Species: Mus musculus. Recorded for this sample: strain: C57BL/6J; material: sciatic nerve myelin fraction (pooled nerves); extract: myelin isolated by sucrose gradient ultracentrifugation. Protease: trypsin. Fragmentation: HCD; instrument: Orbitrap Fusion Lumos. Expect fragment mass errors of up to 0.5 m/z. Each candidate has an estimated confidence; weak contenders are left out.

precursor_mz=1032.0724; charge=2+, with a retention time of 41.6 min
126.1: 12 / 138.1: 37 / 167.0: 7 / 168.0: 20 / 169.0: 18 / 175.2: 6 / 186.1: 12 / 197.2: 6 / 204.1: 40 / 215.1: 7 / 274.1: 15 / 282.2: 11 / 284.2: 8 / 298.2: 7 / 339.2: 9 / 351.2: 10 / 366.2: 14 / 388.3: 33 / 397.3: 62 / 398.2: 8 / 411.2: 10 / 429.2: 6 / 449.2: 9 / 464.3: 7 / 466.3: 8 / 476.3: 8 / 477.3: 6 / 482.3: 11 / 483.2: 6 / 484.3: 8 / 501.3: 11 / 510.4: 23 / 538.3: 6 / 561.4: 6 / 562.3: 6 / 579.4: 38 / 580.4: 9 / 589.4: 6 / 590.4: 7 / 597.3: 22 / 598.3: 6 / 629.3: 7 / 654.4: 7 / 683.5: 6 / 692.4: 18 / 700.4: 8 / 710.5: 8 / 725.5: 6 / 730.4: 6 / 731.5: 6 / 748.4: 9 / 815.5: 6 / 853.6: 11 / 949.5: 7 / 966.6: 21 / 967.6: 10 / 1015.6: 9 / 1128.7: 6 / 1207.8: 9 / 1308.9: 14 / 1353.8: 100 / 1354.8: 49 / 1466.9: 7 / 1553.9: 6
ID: PALDLSIPQLSLDAQLPSGK - 99%
Intensity explained: 60%
Bonds covered: 13 of 19
From protein: Periaxin (Prx, O55103)
Cleavage: one end was not made by the enzyme
Residues the ladder does not order: P1-L3, P8-Q9, S11-L12, P17-S18, G19-K20
Annotated peaks:
1353.8: y13
397.3: b4
1354.8: y13 isotope
204.1: y2
579.4: b6-H2O
388.3: y4
510.4: b5
597.3: b6
692.4: b7-H2O
274.1: y3-NH3
186.1: y2-H2O
282.2: b3
482.3: a5
501.3: y5
1015.6: y10
580.4: b6-H2O isotope
710.5: b7
700.4: y7
484.3: y5-NH3
398.2: b4 isotope
1466.9: y14
629.3: y6
1553.9: y15
815.5: y8
1128.7: y11
683.5: y7-NH3
598.3: b6 isotope